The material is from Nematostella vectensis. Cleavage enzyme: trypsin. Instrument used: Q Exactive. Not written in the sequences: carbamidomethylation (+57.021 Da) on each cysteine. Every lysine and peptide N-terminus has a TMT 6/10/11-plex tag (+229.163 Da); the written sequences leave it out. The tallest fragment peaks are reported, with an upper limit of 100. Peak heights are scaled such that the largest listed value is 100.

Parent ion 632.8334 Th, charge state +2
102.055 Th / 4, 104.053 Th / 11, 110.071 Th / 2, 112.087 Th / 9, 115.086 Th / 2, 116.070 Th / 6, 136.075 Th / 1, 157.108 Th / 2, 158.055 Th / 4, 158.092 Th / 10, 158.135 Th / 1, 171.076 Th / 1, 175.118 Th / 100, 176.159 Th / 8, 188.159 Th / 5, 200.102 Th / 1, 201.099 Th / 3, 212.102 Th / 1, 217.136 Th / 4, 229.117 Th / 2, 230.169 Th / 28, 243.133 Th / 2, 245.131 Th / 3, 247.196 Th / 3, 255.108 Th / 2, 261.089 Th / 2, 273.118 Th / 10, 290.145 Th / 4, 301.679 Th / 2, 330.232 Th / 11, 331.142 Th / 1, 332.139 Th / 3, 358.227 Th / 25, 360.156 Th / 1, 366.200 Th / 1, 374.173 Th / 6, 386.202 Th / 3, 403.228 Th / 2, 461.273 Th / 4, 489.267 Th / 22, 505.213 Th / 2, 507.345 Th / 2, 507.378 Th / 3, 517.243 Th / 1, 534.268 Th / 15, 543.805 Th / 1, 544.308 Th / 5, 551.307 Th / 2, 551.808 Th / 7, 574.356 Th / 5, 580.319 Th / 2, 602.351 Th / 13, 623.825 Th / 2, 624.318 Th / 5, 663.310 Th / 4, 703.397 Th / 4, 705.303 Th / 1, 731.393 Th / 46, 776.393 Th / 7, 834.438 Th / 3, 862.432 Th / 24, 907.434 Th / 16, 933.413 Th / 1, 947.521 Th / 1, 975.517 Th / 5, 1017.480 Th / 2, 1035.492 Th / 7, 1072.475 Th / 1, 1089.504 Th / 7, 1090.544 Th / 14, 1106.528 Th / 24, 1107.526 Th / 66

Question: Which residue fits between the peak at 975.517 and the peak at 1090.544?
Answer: The peaks are 115.027 apart, matching aspartate (D) with residue mass 115.027.

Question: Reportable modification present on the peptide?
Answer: None.

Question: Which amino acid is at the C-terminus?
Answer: Arginine, symbol R.

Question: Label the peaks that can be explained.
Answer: 175.12: y1 | 290.15: y2 | 403.23: y3 | 534.27: y4 | 663.31: y5 | 776.39: y6 | 907.43: y7 | 358.23: b1 | 489.27: b2 | 602.35: b3 | 731.39: b4 | 862.43: b5 | 975.52: b6 | 1090.54: b7 | 157.11: y1-H2O | 158.09: y1-NH3 | 273.12: y2-NH3 | 386.20: y3-NH3 | 517.24: y4-NH3 | 330.23: a1 | 461.27: a2 | 574.36: a3 | 703.40: a4 | 834.44: a5 | 947.52: a6 | 623.83: p-H2O(2+) | 624.32: p-NH3(2+) | 217.14: int. MI-CO | 229.12: int. ID | 243.13: int. IE | 245.13: int. MI | 261.09: int. EM | 360.16: int. MID | 374.17: int. MIE | 505.21: int. MIEM | 102.06: immonium E | 104.05: immonium M | 112.09: immonium R-NH3 | 230.17: whole tag

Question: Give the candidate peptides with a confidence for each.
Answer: QMIEMIDR
Certainty: 99%
Not ruled out: -